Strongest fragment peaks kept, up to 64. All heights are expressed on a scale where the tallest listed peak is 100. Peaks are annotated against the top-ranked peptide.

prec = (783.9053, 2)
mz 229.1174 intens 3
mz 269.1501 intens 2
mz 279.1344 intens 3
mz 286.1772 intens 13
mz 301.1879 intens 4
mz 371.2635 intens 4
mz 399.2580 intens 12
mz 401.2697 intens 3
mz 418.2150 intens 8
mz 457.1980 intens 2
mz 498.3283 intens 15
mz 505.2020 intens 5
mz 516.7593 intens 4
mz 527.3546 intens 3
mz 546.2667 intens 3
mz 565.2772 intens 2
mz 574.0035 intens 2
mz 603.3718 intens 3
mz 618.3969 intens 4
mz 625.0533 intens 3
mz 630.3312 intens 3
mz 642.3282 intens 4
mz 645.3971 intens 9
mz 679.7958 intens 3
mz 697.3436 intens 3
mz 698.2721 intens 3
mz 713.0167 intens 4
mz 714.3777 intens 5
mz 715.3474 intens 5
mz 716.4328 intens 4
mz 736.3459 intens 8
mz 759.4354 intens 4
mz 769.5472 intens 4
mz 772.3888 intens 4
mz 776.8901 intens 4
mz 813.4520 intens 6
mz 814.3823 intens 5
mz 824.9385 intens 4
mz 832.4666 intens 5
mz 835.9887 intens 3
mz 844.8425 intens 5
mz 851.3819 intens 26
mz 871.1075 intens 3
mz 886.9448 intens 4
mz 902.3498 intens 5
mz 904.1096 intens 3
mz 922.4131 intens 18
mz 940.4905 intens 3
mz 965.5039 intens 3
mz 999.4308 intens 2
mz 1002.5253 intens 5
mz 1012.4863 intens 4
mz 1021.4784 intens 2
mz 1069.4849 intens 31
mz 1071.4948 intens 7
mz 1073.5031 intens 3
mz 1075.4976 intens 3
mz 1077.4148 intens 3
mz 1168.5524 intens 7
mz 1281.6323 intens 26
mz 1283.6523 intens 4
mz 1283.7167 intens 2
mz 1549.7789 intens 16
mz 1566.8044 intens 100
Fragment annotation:
- 269.1501: b2-NH3
- 286.1772: b2
- 371.2635: a3
- 399.2580: b3
- 418.2150: y3
- 498.3283: b4
- 645.3971: b5
- 716.4328: b6
- 736.3459: y6
- 813.4520: b7-H2O
- 851.3819: y7
- 922.4131: y8
- 1002.5253: b9
- 1069.4849: y9
- 1168.5524: y10
- 1281.6323: y11
- 1566.8044: p
Best hit: AK(+86.04)IVFADGNFWGR (90%)
PTMs: hydroxyisobutyrylation on K2; Elemental formula: C74H107N19O19; Calculated monoisotopic mass: 1565.7991 Da; Precursor error: -1.9 ppm; Cleavages seen: 8 of 12; From protein: Ornithine aminotransferase, mitochondrial (Oat, P29758); Neutral mass: 1565.796 Da; Order not shown by the fragments: A1-K2, G8-N9, W11-R13

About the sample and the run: Organism of origin: Mus musculus. The study asks whether protein lactylation drives the transition from acute kidney injury to chronic kidney disease in mice. Severe and moderate ischemic AKI models (35 or 25 min bilateral renal ischemia) were compared, and the lactylome of kidney tissue was profiled over time after injury. Sample details: material: kidney. Cleaved with trypsin. MS used: timsTOF Pro. Fragment peaks have been charge-reduced to 1+ wherever their charge could be determined.